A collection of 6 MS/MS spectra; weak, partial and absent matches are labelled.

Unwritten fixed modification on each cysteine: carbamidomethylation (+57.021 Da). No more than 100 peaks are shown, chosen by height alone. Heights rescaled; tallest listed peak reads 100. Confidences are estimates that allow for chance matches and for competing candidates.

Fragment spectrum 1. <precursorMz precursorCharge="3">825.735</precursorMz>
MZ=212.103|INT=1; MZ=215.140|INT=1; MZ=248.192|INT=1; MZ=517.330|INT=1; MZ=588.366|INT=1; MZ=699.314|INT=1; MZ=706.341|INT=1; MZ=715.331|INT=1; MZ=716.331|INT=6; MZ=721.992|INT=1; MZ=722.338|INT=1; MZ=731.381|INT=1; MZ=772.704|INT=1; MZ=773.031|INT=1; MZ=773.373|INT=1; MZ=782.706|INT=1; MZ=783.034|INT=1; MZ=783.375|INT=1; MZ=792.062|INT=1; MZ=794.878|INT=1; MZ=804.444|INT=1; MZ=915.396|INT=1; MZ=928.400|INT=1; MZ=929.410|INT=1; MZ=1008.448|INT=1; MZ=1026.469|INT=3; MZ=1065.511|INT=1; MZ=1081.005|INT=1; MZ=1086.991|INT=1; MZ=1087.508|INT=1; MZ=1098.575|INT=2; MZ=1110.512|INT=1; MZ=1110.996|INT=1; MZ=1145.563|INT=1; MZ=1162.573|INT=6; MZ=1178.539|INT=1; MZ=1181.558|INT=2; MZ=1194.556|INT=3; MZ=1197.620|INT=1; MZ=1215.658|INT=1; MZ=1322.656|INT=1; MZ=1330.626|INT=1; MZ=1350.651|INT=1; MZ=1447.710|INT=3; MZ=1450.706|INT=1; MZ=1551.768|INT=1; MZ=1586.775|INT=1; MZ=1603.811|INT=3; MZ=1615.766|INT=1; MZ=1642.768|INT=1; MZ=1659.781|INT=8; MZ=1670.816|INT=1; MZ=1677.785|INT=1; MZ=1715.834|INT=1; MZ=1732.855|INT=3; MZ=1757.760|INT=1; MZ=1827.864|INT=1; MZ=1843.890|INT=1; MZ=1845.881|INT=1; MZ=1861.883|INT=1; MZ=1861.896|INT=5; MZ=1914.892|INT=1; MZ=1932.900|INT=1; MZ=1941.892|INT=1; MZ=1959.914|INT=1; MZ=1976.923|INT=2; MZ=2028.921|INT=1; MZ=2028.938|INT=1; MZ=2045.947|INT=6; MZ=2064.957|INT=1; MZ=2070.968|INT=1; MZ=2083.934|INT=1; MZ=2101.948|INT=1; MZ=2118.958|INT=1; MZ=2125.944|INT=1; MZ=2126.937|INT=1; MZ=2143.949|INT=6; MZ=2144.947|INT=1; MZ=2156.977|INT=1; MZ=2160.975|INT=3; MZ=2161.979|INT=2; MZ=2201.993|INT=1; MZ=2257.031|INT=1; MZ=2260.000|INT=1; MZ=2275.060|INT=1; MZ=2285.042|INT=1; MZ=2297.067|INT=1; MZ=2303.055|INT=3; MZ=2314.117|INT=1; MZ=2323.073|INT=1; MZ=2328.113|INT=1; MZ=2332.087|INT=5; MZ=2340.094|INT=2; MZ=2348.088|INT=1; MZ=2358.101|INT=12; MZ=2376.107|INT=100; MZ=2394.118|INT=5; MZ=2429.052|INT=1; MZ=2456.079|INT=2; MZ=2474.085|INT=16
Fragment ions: -
First choice: no peptide assigned

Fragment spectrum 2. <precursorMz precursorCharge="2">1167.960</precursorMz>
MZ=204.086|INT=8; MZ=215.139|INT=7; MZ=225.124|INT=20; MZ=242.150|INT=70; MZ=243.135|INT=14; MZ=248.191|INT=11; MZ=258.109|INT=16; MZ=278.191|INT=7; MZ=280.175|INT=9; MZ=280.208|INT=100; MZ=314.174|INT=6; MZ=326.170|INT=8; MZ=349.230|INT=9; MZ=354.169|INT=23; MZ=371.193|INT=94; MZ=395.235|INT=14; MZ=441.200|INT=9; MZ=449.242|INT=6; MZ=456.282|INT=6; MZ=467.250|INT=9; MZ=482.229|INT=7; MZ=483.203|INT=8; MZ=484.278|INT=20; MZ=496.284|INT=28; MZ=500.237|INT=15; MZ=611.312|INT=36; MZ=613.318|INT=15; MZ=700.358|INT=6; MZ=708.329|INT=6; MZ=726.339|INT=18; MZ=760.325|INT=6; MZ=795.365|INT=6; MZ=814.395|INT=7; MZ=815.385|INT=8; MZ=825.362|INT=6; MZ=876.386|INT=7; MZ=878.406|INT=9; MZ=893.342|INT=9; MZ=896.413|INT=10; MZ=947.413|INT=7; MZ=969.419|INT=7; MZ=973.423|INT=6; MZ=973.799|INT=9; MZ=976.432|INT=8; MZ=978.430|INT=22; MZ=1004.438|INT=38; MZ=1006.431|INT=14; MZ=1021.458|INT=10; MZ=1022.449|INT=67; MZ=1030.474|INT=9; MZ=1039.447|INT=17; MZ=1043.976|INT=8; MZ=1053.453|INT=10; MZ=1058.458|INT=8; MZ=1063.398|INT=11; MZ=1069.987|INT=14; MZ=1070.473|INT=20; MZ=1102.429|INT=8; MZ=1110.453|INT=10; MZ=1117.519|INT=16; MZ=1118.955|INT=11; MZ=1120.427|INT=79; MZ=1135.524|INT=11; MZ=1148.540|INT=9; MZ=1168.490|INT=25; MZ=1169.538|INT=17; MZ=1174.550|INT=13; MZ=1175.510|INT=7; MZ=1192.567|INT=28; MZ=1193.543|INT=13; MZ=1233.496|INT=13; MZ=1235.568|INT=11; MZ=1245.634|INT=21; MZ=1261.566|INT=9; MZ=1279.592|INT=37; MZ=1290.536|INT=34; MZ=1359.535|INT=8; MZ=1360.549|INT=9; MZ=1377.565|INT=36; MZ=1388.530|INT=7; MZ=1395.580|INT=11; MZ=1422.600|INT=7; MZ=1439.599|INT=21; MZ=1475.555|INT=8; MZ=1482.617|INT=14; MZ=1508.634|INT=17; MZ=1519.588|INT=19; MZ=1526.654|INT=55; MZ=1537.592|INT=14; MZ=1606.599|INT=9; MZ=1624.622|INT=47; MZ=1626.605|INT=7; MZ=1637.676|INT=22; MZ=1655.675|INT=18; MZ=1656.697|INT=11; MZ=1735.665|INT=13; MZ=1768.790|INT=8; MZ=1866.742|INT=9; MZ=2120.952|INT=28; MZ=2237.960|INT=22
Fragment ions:
215.139: int. EL-CO
225.124: b2-NH3
242.150: b2
243.135: int. EL
258.109: int. QE
280.208: y2
354.169: b3-NH3
371.193: b3
395.235: y3
456.282: a4
467.250: b4-NH3
484.278: b4
496.284: y4
500.237: int. QELE
611.312: y5
613.318: b5
700.358: b6
708.329: y6-H2O
726.339: y6
795.365: y7-H3PO4
893.342: y7
896.413: y8-H3PO4
947.413: b8
1004.438: b9
1063.398: y9-H3PO4
1102.429: y19-H2O 2+
1117.519: b10
1120.427: y10-H3PO4
1174.550: b11
1233.496: y11-H3PO4
1290.536: y12-H3PO4
1377.565: y13-H3PO4
1388.530: y12
1475.555: y13
1537.592: y14-H3PO4
1624.622: y15-H3PO4
1866.742: y17-H3PO4
First choice: LQELESCSGLGS[+79.9663]TS[+79.9663]DDTDVR[+6.0201]
Certainty: 0.90
Lower-ranked matches: n/a
Intensity explained: 51%

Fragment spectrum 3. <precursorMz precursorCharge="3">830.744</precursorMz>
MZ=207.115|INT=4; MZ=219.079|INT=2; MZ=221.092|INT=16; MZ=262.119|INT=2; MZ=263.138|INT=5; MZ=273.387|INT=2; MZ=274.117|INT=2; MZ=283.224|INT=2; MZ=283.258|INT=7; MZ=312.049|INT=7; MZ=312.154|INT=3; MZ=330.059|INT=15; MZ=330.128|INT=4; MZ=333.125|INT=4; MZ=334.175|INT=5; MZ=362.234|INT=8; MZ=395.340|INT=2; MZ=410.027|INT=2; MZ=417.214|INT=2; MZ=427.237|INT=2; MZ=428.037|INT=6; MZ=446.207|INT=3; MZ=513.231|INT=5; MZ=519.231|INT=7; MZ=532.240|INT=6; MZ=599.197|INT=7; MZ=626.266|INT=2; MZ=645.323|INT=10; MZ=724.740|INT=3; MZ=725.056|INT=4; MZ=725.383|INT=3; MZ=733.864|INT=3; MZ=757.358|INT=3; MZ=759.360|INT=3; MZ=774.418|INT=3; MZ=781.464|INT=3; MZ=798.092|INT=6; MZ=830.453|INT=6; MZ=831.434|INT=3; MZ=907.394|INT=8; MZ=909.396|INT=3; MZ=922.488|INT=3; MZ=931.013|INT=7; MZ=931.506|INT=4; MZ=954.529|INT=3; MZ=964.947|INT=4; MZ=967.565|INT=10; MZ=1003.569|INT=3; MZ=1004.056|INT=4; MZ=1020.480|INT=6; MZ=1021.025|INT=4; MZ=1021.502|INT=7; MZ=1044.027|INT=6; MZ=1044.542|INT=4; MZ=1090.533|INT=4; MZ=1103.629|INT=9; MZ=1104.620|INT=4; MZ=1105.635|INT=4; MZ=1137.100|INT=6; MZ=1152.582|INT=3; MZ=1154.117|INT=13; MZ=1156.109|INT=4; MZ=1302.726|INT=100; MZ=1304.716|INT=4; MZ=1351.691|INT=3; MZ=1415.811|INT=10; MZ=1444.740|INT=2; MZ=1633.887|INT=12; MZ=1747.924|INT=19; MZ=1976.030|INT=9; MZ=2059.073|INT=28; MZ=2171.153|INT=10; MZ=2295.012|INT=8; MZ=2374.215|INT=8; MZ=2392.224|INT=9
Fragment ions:
219.079: int. SM
221.092: b2
283.258: y2
333.125: int. NSM
334.175: b3
417.214: b4-H3PO4
446.207: int. LNSM
532.240: b5-H3PO4
645.323: b6-H3PO4
759.360: b7-H3PO4
798.092: precursor-H3PO4 3+
922.488: y17-NH3 2+
931.013: y17 2+
967.565: y9
1090.533: b10-H3PO4
1302.726: y12
1415.811: y13
1633.887: y15
1747.924: y16
1976.030: y18
2059.073: y19-H3PO4
First choice: GYLT[+79.9663]DLNSMIPTHGGDINDIK[+4.0251]K[+4.0251]
Certainty: 0.90
Lower-ranked matches: n/a
Intensity explained: 51%; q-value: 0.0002

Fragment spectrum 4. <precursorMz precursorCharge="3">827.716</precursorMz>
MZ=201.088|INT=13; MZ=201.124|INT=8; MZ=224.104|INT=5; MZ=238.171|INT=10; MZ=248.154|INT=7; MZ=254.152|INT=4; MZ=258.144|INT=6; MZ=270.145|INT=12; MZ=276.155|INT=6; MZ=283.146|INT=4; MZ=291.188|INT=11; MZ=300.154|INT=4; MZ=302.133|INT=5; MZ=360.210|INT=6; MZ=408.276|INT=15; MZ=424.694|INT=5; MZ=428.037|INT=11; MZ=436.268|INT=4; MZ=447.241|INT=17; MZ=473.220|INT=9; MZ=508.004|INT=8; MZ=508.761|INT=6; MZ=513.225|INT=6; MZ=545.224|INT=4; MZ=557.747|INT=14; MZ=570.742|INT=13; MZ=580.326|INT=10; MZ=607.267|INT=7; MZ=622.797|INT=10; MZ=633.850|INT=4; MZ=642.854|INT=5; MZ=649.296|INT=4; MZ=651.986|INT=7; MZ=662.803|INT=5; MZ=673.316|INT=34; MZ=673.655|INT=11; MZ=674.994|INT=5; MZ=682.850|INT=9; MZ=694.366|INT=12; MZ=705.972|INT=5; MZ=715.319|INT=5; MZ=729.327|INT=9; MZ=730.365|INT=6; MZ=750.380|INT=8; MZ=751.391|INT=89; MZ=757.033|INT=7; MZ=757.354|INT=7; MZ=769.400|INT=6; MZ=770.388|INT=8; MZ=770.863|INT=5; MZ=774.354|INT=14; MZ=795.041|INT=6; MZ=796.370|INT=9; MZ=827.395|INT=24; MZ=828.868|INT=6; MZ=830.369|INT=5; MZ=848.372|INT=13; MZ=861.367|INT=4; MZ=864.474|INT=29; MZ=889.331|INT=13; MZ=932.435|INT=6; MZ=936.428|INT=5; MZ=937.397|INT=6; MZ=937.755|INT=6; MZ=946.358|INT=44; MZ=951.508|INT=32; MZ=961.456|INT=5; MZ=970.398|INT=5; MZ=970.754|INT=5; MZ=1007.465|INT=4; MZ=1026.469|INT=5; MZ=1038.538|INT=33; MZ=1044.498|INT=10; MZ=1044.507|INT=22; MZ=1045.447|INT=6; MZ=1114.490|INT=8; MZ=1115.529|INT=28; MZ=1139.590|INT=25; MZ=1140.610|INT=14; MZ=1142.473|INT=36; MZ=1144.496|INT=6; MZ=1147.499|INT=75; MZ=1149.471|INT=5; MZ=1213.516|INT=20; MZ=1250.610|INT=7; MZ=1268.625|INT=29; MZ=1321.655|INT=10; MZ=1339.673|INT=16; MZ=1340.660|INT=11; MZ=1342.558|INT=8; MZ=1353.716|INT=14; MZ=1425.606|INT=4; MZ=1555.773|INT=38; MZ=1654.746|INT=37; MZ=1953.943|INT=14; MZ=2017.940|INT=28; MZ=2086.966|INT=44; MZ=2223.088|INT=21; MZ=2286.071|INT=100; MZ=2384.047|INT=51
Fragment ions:
201.088: int. AE
201.124: int. SI
238.171: y2
254.152: int. GPV
258.144: int. SIG
291.188: b2
300.154: int. VAE
302.133: int. AET
360.210: b3-H2O
408.276: y4
424.694: b8-H3PO4 2+
447.241: b4-H3PO4
473.220: b9-H3PO4 2+
545.224: b4
580.326: y6
607.267: b11 2+
622.797: b12-H3PO4 2+
673.316: b13-H3PO4 2+
694.366: y7
751.391: y8
848.372: b8-H3PO4
864.474: y9
889.331: b7
946.358: b8
951.508: y10
1038.538: y11
1044.498: b10-H3PO4
1114.490: a10
1139.590: y12
1142.473: b10
1213.516: b11
1250.610: y13-H2O
1268.625: y13
1321.655: y14-H2O
1339.673: y14
1342.558: b12
1425.606: b13-H2O
First choice: R[+6.0201]QSS[+79.9663]PSCGPVAETSSIGNGDGISK[+4.0251]
Certainty: 0.60
Lower-ranked matches: R[+6.0201]QS[+79.9663]SPSCGPVAETSSIGNGDGISK[+4.0251] - 0.35

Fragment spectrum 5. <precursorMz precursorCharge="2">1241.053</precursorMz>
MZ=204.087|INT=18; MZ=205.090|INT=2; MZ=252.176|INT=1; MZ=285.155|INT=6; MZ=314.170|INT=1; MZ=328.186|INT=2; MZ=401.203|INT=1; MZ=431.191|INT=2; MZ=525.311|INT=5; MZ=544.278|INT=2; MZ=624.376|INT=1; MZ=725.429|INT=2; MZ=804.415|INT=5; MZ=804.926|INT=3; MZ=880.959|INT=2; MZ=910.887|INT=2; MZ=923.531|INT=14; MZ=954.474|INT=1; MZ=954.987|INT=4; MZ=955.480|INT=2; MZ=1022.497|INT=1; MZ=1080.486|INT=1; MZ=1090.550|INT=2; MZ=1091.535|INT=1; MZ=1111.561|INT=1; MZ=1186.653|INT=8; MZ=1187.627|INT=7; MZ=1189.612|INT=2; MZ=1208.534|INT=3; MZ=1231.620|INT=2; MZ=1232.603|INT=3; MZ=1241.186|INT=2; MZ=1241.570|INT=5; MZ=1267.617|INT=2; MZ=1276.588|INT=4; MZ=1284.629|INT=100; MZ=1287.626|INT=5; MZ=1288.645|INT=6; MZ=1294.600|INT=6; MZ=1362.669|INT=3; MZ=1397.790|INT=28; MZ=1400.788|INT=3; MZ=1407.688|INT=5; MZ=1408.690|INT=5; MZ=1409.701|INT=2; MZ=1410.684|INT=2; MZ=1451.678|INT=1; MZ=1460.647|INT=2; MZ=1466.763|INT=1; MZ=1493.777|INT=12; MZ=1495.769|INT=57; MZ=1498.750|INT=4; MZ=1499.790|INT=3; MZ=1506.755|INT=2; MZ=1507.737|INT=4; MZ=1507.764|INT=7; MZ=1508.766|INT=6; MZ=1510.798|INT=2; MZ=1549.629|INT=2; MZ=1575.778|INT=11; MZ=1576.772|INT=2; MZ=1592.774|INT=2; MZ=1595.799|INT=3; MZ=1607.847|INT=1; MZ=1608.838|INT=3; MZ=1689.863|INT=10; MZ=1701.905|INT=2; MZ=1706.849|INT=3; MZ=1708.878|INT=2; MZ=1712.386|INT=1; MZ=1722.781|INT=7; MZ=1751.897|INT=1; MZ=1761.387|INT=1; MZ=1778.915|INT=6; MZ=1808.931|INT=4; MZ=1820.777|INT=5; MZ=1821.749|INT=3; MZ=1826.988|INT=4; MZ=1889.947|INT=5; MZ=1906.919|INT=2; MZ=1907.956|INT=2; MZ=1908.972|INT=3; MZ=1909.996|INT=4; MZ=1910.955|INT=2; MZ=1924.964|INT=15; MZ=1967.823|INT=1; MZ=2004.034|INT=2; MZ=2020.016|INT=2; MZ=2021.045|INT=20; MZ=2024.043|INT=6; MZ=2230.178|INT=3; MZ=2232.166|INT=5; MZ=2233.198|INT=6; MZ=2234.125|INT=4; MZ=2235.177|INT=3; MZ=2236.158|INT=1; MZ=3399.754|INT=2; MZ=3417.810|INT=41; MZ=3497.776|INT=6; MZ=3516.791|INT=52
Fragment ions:
328.186: b3
910.887: y17 2+
1451.678: y14-H3PO4
1549.629: y14
1722.781: y17-H3PO4
1820.777: y17
1967.823: y18
First choice: VDLVSFPSSPIMVDNDSSGTS[+79.9663]DK[+4.0251]
Certainty: 0.15
Lower-ranked matches: VDLVSFPSSPIMVDNDSS[+79.9663]GTSDK[+4.0251] - 0.10; VDLVSFPSSPIMVDNDS[+79.9663]SGTSDK[+4.0251] - 0.10; VDLVSFPSSPIMVDNDSSGT[+79.9663]SDK[+4.0251] - 0.05

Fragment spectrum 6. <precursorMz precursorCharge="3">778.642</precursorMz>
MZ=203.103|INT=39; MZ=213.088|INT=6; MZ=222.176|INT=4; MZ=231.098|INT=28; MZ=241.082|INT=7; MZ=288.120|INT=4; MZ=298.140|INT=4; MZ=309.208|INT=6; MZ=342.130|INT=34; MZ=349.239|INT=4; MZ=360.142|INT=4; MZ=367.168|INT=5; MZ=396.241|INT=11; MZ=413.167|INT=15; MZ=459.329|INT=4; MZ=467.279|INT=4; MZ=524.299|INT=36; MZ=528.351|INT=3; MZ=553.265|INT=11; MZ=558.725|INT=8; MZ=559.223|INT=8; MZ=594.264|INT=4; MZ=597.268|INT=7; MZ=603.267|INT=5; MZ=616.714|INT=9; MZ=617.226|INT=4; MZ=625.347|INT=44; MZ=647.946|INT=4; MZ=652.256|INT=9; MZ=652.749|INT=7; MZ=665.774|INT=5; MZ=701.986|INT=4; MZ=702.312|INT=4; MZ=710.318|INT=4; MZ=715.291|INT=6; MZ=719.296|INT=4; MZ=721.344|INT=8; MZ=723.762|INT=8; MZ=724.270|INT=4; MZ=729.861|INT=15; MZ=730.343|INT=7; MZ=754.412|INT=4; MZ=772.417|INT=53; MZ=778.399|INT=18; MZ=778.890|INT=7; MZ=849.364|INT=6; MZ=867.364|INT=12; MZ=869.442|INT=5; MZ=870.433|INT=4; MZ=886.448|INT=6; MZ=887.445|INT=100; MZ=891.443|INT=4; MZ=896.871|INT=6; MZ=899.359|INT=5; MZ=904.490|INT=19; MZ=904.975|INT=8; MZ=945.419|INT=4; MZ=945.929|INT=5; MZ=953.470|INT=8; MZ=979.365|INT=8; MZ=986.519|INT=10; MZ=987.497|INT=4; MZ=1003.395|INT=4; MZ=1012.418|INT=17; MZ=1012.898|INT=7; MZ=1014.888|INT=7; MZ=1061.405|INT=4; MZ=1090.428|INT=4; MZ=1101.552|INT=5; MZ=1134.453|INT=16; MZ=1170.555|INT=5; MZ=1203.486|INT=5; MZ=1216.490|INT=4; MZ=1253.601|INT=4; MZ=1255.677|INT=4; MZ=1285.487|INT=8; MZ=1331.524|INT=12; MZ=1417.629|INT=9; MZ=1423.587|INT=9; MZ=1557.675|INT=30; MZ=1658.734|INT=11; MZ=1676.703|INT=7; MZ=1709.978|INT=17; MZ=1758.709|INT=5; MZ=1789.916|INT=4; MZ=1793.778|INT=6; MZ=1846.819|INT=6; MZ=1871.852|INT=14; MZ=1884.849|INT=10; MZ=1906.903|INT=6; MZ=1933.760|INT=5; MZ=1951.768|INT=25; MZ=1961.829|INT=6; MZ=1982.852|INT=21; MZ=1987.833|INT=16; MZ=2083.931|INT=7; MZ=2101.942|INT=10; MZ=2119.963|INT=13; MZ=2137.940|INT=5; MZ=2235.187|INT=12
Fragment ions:
203.103: a2
213.088: b2-H2O
222.176: y2
231.098: b2
288.120: b3
309.208: y3
396.241: y4
467.279: y5
524.299: y6
597.268: b6
625.347: y7
754.412: y8-H2O
772.417: y8
867.364: b9-H3PO4
869.442: y9-H2O
887.445: y9
986.519: y10
1170.555: y12-H3PO4
First choice: TEGTAHSS[+79.9663]NTS[+79.9663]DVDFTGASSAK[+4.0251]
Certainty: 0.35
Lower-ranked matches: TEGTAHS[+79.9663]SNTS[+79.9663]DVDFTGASSAK[+4.0251] - 0.35; TEGTAHS[+79.9663]SNT[+79.9663]SDVDFTGASSAK[+4.0251] - 0.10; TEGTAHSS[+79.9663]NT[+79.9663]SDVDFTGASSAK[+4.0251] - 0.10

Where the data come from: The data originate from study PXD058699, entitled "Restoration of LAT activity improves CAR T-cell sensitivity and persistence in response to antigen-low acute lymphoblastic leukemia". Organism(s): Homo sapiens. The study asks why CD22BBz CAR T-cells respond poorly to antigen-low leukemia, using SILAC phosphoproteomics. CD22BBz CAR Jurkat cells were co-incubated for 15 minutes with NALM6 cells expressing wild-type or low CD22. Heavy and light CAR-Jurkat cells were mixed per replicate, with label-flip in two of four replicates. Digestion was done with trypsin. Instrument: Q Exactive HF-X. These are deconvoluted peaks, so an ion of higher charge, the precursor included, can appear at its 1+ m/z.